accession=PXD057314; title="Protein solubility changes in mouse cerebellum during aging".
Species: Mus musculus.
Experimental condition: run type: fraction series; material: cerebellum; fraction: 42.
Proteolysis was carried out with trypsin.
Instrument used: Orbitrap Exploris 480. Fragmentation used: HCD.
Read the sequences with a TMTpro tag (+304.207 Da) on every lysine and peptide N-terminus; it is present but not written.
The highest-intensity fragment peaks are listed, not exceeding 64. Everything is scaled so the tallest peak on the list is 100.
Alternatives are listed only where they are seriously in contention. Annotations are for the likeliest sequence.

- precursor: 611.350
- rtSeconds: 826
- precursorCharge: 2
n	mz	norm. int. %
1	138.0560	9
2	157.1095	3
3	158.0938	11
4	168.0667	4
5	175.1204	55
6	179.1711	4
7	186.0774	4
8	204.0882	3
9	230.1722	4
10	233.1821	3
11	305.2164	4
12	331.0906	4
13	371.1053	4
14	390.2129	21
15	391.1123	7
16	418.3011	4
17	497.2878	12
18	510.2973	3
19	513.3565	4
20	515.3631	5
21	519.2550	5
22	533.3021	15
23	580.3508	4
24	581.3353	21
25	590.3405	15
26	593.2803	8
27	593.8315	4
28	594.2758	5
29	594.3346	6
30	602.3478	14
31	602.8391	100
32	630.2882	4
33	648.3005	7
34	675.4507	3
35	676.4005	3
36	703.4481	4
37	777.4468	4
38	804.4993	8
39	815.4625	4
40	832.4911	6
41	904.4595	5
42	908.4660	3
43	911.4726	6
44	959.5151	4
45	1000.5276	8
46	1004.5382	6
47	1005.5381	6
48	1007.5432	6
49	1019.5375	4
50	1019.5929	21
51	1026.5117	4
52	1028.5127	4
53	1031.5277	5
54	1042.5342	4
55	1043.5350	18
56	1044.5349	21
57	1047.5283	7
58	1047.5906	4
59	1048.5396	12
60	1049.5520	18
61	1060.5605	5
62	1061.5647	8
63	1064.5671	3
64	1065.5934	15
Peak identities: 157.1095 = y1-H2O | 158.0938 = y1-NH3 | 175.1204 = y1 | 305.2164 = tag ion | 390.2129 = y4 | 418.3011 = b1 | 519.2550 = y5 | 602.3478 = prec-H2O++ | 602.8391 = prec-NH3++ | 630.2882 = y6-H2O | 648.3005 = y6 | 675.4507 = a3 | 703.4481 = b3 | 804.4993 = a4 | 815.4625 = b4-NH3 | 832.4911 = b4 | 959.5151 = b6-NH3 | 1019.5929 = a7 | 1047.5906 = b7
Proposed sequence: IREESGAR
Certainty: 99%
Share of listed intensity explained: 47%
Bond coverage: 5 of 7
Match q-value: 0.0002
Protein: Poly(rC)-binding protein 1 (Pcbp1, P60335)
Protein positions: 39-46
Organism: Mus musculus
Precursor neutral mass: 1220.685 Da